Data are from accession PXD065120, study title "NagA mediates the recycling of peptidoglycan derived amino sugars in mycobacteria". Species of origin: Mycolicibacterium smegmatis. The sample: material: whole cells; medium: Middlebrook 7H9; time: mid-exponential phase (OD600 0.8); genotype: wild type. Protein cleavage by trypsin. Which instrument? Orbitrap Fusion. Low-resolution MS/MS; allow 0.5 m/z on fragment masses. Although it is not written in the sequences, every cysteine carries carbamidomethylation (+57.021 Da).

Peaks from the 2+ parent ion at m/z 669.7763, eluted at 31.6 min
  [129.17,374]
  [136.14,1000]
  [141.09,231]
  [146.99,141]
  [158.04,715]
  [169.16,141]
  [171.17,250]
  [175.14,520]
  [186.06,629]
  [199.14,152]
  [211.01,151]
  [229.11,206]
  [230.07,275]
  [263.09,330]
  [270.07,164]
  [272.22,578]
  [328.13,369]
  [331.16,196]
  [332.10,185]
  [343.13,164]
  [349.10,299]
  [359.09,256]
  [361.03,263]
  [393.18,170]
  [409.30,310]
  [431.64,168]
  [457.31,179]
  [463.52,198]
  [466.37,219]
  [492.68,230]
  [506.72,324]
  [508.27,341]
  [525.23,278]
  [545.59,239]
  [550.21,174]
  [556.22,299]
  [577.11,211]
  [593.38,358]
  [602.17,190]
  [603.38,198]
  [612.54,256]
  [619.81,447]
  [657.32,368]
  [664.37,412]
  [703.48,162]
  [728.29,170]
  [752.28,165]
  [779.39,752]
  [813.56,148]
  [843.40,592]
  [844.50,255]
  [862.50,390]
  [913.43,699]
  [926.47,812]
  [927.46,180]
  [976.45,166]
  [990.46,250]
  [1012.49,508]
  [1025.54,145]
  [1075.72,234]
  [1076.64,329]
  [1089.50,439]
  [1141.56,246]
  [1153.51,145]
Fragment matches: 136.14 imm(Y), 158.04 a2+, 169.16 b2-NH3+, 175.14 y1+, 186.06 b2+, 331.16 b3-H2O+, 349.10 b3+, 409.30 y3+, 556.22 y4+, 657.32 y5+, 728.29 y6+, 843.40 y7+, 844.50 y7+ isotope, 990.46 y8+, 1153.51 y9+
Candidate sequences: {"NAYM[+15.9949]DATM[+15.9949]AYR": "almost certain, 99%"}
PTMs: oxidation on M4 and oxidation on M8
Elemental formula: C55H83N15O20S2
Monoisotopic mass: 1337.5380 Da
Error: +0.0 ppm
Share of listed intensity explained: 30%
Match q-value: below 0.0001
From protein: Formamidase (MSMEI_5190, I7GF71)
Residues: 329-339
Species: Mycolicibacterium smegmatis
Measured neutral mass: 1337.538 Da